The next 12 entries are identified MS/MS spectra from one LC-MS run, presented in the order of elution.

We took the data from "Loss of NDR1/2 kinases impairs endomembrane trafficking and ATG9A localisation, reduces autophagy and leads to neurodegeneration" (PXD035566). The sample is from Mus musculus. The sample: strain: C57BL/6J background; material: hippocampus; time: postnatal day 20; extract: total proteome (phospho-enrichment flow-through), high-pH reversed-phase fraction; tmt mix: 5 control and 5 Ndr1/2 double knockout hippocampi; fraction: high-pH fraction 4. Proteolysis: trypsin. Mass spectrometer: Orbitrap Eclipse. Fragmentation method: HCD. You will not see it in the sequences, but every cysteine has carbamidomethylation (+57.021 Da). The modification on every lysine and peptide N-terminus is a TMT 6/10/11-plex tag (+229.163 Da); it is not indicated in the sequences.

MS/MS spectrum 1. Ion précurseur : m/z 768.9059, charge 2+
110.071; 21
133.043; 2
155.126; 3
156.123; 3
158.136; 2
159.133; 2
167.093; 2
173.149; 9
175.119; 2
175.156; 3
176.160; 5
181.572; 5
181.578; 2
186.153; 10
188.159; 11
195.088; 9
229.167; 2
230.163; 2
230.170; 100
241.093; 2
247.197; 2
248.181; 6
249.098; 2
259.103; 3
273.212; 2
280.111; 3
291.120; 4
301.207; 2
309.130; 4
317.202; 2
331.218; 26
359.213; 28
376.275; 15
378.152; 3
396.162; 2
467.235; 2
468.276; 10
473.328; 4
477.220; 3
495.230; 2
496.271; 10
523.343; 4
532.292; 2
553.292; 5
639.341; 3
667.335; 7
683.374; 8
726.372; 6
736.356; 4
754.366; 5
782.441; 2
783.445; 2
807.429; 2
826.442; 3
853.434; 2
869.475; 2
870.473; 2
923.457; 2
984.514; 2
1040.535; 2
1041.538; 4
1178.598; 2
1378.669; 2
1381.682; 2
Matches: {"EHGNSVCFK at M+1": "99%"}
Measured neutral mass: 1535.797 Da (M+1 peak)
Ion assignments: 376.275 is y1 | 523.343 is y2 | 683.374 is y3 | 782.441 is y4 | 869.475 is y5 | 1040.535 is y7 | 359.213 is b1 | 496.271 is b2 | 553.292 is b3 | 667.335 is b4 | 754.366 is b5 | 853.434 is b6 | 736.356 is b5-H2O | 331.218 is a1 | 468.276 is a2 | 639.341 is a4 | 726.372 is a5 | 241.093 is internal GNS-H2O | 259.103 is internal GNS | 309.130 is internal HGN | 396.162 is internal HGNS | 110.071 is imm H | 133.043 is imm C(cam) | 230.170 is intact tag | 783.445 is y4+i | 870.473 is y5+i | 1041.538 is y7+i

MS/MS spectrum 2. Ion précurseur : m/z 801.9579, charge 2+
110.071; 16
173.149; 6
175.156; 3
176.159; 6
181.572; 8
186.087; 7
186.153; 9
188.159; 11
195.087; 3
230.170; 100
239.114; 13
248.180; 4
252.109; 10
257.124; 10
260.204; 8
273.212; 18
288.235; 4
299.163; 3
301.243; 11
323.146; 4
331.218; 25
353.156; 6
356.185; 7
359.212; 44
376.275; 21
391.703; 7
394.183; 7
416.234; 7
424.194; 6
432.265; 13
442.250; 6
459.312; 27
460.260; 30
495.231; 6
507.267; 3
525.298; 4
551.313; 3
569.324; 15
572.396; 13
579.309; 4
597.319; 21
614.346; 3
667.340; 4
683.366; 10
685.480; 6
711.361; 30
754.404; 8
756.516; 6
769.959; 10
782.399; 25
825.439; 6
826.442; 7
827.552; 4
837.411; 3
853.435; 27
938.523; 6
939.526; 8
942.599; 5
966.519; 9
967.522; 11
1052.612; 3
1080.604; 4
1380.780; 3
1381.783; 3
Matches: {"ETHNAAIIM(ox)K at M+1": "99%"}
Measured neutral mass: 1601.901 Da (M+1 peak)
Ion assignments: 376.275 is y1 | 359.212 is b1 | 460.260 is b2 | 597.319 is b3 | 711.361 is b4 | 782.399 is b5 | 391.703 is b5^2 | 853.435 is b6 | 966.519 is b7 | 459.312 is y2-CH4SO | 572.396 is y3-CH4SO | 685.480 is y4-CH4SO | 756.516 is y5-CH4SO | 827.552 is y6-CH4SO | 442.250 is b2-H2O | 579.309 is b3-H2O | 331.218 is a1 | 432.265 is a2 | 569.324 is a3 | 683.366 is a4 | 754.404 is a5 | 825.439 is a6 | 938.523 is a7 | 186.087 is internal NA | 239.114 is internal TH | 252.109 is internal HN | 257.124 is internal NAA | 323.146 is internal HNA | 353.156 is internal THN | 394.183 is internal HNAA | 424.194 is internal THNA | 110.071 is imm H | 230.170 is intact tag | 826.442 is a6+i | 939.526 is a7+i | 967.522 is b7+i

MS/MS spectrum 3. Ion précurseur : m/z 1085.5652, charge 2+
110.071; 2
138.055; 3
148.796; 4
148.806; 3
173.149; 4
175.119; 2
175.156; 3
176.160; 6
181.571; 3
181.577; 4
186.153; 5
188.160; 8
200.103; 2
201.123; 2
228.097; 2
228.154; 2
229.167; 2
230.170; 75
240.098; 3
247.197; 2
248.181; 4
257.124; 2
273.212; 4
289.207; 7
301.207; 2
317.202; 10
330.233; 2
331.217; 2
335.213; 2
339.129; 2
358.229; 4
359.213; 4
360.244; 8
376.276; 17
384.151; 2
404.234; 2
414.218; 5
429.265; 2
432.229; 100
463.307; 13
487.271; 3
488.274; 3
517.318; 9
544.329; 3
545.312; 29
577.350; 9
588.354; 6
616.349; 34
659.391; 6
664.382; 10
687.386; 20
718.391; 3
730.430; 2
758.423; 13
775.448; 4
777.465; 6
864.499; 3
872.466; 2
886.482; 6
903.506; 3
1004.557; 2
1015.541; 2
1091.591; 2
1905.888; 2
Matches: {"SDIAAAQQSGM(ox)SLSNSK at M+1": "99%"}
Measured neutral mass: 2169.116 Da (M+1 peak)
Ion assignments: 376.276 is y1 | 463.307 is y2 | 577.350 is y3 | 664.382 is y4 | 777.465 is y5 | 864.499 is y6 | 317.202 is b1 | 432.229 is b2 | 545.312 is b3 | 616.349 is b4 | 687.386 is b5 | 758.423 is b6 | 886.482 is b7 | 1004.557 is y8-CH4SO | 1091.591 is y9-CH4SO | 414.218 is b2-H2O | 289.207 is a1 | 404.234 is a2 | 517.318 is a3 | 588.354 is a4 | 659.391 is a5 | 730.430 is a6 | 200.103 is internal AQ | 201.123 is internal SL | 257.124 is internal QQ | 230.170 is intact tag

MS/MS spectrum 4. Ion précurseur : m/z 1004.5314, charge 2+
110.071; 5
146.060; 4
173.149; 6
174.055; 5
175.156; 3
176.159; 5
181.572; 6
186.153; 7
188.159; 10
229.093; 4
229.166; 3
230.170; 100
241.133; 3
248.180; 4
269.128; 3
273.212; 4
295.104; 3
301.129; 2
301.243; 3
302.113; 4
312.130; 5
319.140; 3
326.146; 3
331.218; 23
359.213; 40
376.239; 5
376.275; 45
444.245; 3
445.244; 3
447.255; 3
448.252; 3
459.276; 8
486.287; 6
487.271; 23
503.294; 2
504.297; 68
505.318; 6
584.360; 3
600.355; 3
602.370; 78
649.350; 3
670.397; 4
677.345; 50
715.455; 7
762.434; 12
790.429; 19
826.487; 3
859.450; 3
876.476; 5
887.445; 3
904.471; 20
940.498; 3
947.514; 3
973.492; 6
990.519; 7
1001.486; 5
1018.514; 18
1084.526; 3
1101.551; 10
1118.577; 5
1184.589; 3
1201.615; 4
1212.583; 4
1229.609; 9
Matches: {"EQW(kyn)LNNM(ox)QIPEK": "90%"}
Measured neutral mass: 2007.048 Da
Ion assignments: 376.275 is y1 | 505.318 is y2 | 602.370 is y3 | 715.455 is y4 | 359.213 is b1 | 487.271 is b2 | 677.345 is b3 | 790.429 is b4 | 904.471 is b5 | 1018.514 is b6 | 584.360 is y3-H2O | 826.487 is y5-NH3 | 1201.615 is y8-NH3 | 887.445 is b5-NH3 | 1001.486 is b6-NH3 | 1101.551 is b7-CH4SO | 1229.609 is b8-CH4SO | 331.218 is a1 | 459.276 is a2 | 649.350 is a3 | 762.434 is a4 | 876.476 is a5 | 990.519 is a6 | 229.093 is internal NN | 319.140 is internal QW(kyn) | 230.170 is intact tag

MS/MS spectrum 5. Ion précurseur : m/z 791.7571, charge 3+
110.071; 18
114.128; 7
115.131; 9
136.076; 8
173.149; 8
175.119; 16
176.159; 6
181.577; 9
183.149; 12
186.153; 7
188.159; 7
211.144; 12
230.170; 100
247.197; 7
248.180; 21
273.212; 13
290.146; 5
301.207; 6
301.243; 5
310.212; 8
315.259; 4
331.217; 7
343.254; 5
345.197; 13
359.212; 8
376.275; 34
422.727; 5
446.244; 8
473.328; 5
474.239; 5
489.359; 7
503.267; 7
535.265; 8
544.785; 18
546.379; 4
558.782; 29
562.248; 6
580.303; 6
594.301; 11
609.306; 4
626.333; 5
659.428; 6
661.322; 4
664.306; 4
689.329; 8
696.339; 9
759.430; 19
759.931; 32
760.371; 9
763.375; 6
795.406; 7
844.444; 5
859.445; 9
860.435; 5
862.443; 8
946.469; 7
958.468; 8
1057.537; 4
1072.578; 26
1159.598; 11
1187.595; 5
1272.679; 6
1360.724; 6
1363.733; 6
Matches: {"TRNQDSGQAIPLVVESCIR at M+1": "99%"}
Measured neutral mass: 2372.249 Da (M+1 peak)
Ion assignments: 175.119 is y1 | 535.265 is y4 | 664.306 is y5 | 763.375 is y6 | 862.443 is y7 | 1072.578 is y9 | 331.217 is b1 | 844.444 is b5 | 422.727 is b5^2 | 558.782 is b8^2 | 1187.595 is b9 | 594.301 is b9^2 | 1159.598 is a9 | 230.170 is intact tag

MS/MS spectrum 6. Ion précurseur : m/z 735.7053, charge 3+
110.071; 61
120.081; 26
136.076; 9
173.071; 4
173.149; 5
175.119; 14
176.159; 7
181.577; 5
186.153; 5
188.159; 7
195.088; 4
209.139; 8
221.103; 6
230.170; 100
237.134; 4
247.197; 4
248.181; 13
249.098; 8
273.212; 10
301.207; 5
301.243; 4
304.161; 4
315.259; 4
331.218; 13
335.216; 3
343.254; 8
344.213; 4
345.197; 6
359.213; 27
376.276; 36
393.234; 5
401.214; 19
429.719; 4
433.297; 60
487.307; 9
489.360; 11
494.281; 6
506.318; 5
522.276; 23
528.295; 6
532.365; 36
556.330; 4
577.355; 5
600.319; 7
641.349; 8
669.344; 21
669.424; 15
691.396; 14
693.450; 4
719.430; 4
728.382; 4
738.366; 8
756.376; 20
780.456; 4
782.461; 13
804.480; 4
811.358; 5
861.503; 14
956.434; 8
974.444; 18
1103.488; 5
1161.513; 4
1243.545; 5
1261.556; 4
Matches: {"EYFSW(diox)EGTFQHVGK": "90%"}
Measured neutral mass: 2204.094 Da
Ion assignments: 376.276 is y1 | 433.297 is y2 | 532.365 is y3 | 669.424 is y4 | 335.216 is y4^2 | 359.213 is b1 | 522.276 is b2 | 669.344 is b3 | 756.376 is b4 | 974.444 is b5 | 1103.488 is b6 | 1261.556 is b8 | 780.456 is y5-NH3 | 738.366 is b4-H2O | 956.434 is b5-H2O | 1243.545 is b8-H2O | 331.218 is a1 | 494.281 is a2 | 641.349 is a3 | 728.382 is a4 | 209.139 is internal HV-CO | 237.134 is internal HV | 110.071 is imm H | 120.081 is imm F | 136.076 is imm Y | 230.170 is intact tag

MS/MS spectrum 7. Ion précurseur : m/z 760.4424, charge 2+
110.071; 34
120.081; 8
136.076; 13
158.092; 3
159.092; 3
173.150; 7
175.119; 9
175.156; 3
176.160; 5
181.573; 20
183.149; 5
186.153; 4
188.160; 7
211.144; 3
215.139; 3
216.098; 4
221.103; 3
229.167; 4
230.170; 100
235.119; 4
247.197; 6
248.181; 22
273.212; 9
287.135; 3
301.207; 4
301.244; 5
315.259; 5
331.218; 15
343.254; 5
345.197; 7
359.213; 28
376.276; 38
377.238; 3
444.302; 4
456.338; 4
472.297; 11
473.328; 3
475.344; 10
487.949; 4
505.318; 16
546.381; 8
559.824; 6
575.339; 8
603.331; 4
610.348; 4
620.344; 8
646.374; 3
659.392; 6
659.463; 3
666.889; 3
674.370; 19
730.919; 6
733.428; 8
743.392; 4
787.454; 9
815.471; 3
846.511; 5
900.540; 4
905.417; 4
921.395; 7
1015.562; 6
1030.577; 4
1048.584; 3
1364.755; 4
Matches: {"ELW(ox)IIDEK": "90%"}
Measured neutral mass: 1518.870 Da
Ion assignments: 376.276 is y1 | 505.318 is y2 | 620.344 is y3 | 733.428 is y4 | 846.511 is y5 | 1048.584 is y6 | 359.213 is b1 | 472.297 is b2 | 674.370 is b3 | 787.454 is b4 | 900.540 is b5 | 1015.562 is b6 | 1030.577 is y6-H2O | 331.218 is a1 | 444.302 is a2 | 646.374 is a3 | 159.092 is imm W | 230.170 is intact tag

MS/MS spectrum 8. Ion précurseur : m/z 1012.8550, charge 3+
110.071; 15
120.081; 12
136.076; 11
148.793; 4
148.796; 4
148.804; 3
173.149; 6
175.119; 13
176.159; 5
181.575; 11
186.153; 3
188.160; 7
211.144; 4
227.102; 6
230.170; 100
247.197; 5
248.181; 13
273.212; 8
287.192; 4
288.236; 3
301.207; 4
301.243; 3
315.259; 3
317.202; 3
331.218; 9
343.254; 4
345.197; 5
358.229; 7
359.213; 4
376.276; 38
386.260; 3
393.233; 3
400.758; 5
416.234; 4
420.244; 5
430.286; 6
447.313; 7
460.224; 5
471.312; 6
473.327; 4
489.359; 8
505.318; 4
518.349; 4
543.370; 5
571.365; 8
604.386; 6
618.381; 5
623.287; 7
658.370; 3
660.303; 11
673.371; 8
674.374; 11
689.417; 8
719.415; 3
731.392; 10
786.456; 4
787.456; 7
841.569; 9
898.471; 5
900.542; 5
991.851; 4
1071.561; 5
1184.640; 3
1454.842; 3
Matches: {"QLFALSCAAEEQGM(ox)LPEDLSGVIRR at M+1": "85%"}
Measured neutral mass: 3035.543 Da (M+1 peak)
Ion assignments: 175.119 is y1 | 331.218 is y2 | 543.370 is y4 | 400.758 is y7^2 | 358.229 is b1 | 471.312 is b2 | 618.381 is b3 | 689.417 is b4 | 120.081 is imm F | 230.170 is intact tag

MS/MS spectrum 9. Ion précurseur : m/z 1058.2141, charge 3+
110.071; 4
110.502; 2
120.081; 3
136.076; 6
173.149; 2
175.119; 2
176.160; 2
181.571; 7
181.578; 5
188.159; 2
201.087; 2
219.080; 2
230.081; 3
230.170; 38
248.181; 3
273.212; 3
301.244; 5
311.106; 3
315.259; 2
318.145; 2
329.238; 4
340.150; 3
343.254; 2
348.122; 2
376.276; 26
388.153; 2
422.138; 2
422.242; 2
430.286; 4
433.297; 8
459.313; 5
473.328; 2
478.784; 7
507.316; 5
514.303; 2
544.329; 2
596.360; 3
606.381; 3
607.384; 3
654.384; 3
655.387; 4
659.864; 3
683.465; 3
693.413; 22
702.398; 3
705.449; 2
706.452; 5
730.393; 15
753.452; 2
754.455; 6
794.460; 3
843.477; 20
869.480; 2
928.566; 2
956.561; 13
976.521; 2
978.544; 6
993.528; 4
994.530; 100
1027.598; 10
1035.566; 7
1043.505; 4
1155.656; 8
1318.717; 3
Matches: {"VTNGELLAQYM(ox)AEAASELGPSTPYGK at M+1": "99%"}
Measured neutral mass: 3171.620 Da (M+1 peak)
Ion assignments: 376.276 is y1 | 433.297 is y2 | 596.360 is y3 | 693.413 is y4 | 794.460 is y5 | 978.544 is y7 | 1035.566 is y8 | 329.238 is b1 | 430.286 is b2 | 544.329 is b3 | 730.393 is b5 | 843.477 is b6 | 956.561 is b7 | 1027.598 is b8 | 1155.656 is b9 | 1318.717 is b10 | 301.244 is a1 | 702.398 is a5 | 928.566 is a7 | 318.145 is internal PYG | 348.122 is internal M(ox)AE | 136.076 is imm Y | 230.170 is intact tag

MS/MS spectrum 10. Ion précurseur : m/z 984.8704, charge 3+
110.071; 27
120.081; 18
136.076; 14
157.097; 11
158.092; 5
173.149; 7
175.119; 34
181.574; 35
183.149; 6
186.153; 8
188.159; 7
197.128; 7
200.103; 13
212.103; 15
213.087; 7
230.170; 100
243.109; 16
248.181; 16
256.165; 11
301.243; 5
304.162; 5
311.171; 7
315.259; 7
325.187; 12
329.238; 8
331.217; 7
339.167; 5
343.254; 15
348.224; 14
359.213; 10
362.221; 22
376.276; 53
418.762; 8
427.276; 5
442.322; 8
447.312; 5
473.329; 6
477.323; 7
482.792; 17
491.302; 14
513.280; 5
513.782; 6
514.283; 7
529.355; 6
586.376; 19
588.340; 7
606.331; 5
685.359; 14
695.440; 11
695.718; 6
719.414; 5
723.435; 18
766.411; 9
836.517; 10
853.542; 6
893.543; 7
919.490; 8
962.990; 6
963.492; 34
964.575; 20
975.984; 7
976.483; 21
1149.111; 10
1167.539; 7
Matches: {"IVSGHLQPNLVDLCASVAELDDK at M+1": "99%"}
Measured neutral mass: 2951.589 Da (M+1 peak)
Ion assignments: 376.276 is y1 | 491.302 is y2 | 606.331 is y3 | 719.414 is y4 | 919.490 is y6 | 343.254 is b1 | 442.322 is b2 | 529.355 is b3 | 586.376 is b4 | 723.435 is b5 | 362.221 is b5^2 | 836.517 is b6 | 418.762 is b6^2 | 964.575 is b7 | 482.792 is b7^2 | 588.340 is b9^2 | 315.259 is a1 | 695.440 is a5 | 325.187 is internal PNL | 110.071 is imm H | 230.170 is intact tag

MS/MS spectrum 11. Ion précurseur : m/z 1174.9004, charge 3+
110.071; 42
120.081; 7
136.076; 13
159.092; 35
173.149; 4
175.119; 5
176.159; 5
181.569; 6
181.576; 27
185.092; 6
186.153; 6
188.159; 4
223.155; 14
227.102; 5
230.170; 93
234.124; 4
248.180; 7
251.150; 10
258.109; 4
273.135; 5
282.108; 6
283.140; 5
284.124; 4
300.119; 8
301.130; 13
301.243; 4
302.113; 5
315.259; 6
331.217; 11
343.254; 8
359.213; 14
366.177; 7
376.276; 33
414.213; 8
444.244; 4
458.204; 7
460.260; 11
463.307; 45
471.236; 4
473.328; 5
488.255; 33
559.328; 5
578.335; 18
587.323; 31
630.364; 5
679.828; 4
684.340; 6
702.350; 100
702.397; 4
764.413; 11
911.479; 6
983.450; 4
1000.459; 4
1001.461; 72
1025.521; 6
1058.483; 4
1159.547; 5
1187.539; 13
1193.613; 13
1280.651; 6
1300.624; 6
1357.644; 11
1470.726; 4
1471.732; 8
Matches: {"EEVDPSDWIGLYHIDENSPANFWDSK at M+1": "98%"}
Measured neutral mass: 3521.679 Da (M+1 peak)
Ion assignments: 376.276 is y1 | 463.307 is y2 | 578.335 is y3 | 764.413 is y4 | 911.479 is y5 | 1025.521 is y6 | 1193.613 is y8 | 1280.651 is y9 | 359.213 is b1 | 488.255 is b2 | 587.323 is b3 | 702.350 is b4 | 1001.461 is b7 | 1187.539 is b8 | 1300.624 is b9 | 1357.644 is b10 | 1470.726 is b11 | 223.155 is y2-H2O^2 | 684.340 is b4-H2O | 983.450 is b7-H2O | 331.217 is a1 | 460.260 is a2 | 559.328 is a3 | 1159.547 is a8 | 185.092 is internal PS | 251.150 is internal HI | 273.135 is internal YH-CO | 282.108 is internal DPS-H2O | 283.140 is internal PAN | 300.119 is internal DPS | 301.130 is internal YH | 302.113 is internal DW | 366.177 is internal HID | 414.213 is internal LYH | 471.236 is internal GLYH | 110.071 is imm H | 120.081 is imm F | 136.076 is imm Y | 159.092 is imm W | 230.170 is intact tag | 1471.732 is b11+i

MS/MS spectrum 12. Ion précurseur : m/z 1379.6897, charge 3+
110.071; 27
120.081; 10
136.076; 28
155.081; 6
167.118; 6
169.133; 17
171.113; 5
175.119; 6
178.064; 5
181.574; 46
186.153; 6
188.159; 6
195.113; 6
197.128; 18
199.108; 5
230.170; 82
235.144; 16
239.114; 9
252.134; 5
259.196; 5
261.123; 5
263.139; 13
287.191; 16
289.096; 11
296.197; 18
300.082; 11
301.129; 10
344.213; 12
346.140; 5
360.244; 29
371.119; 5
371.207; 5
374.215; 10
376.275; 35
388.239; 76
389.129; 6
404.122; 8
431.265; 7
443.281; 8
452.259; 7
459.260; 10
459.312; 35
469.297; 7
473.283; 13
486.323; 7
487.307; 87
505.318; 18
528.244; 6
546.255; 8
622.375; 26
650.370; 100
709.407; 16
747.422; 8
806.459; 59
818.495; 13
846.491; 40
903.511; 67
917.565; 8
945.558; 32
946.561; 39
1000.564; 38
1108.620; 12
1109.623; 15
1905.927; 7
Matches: {"GTVYPVVYVDDSAILDCQFSEFYHTPPPGFEK at M+1": "90%"}
Measured neutral mass: 4136.047 Da (M+1 peak)
Ion assignments: 376.275 is y1 | 505.318 is y2 | 709.407 is y4 | 806.459 is y5 | 903.511 is y6 | 452.259 is y6^2 | 1000.564 is y7 | 287.191 is b1 | 388.239 is b2 | 487.307 is b3 | 650.370 is b4 | 747.422 is b5 | 846.491 is b6 | 945.558 is b7 | 1108.620 is b8 | 469.297 is b3-H2O | 259.196 is a1 | 360.244 is a2 | 459.312 is a3 | 622.375 is a4 | 818.495 is a6 | 917.565 is a7 | 155.081 is internal PG | 167.118 is internal PP-CO | 169.133 is internal PV-CO | 171.113 is internal TP-CO | 195.113 is internal PP | 197.128 is internal PV | 199.108 is internal TP | 235.144 is internal VY-CO | 239.114 is internal HT | 252.134 is internal PPG | 261.123 is internal YP | 263.139 is internal VY | 289.096 is internal CQ | 296.197 is internal PVV | 301.129 is internal YH | 389.129 is internal DDSA | 404.122 is internal DCQ | 459.260 is internal VYPV | 528.244 is internal PPGFE | 110.071 is imm H | 120.081 is imm F | 136.076 is imm Y | 230.170 is intact tag | 946.561 is b7+i | 1109.623 is b8+i